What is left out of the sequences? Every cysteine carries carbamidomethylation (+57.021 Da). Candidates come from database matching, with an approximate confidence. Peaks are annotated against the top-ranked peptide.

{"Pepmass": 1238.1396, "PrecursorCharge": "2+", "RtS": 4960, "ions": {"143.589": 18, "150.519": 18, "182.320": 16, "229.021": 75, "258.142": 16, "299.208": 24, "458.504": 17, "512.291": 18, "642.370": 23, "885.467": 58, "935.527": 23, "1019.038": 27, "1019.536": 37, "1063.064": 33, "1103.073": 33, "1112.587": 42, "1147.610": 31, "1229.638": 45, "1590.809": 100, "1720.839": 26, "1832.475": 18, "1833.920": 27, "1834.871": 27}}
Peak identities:
ion	m/z
y14	1590.809
b8	885.467
precursor-NH3²⁺	1229.638
b18²⁺+i	1019.536
b20-H2O²⁺	1103.073
b21²⁺	1147.610
b18²⁺	1019.038
y16	1833.920
b3	299.208
y8	935.527
b6	642.370
Putative peptide: KAVTELNEPLSNEDRNLLSVAY
P(correct): 0.90
Mods: none
Elemental formula: C107H175N29O38
Monoisotopic mass: 2474.2653 Da
Precursor mass error: -0.3 ppm
Explained intensity: 57%
Bond coverage: 6 of 21
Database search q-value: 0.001
Protein match: 14-3-3 protein eta (YWHAH, Q04917)
Protein positions: 28-49
Measured neutral mass: 2474.265 Da
Residues whose order the peaks leave open: K1-V3, T4-L6, N7-E8, P9-D14, R15-L18, S19-A21

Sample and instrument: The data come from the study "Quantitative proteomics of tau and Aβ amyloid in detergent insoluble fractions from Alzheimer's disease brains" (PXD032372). The biological material was derived from Homo sapiens. Proteins were proteolysed with Lys-N. The spectra come from Orbitrap Eclipse, and fragmentation was by HCD.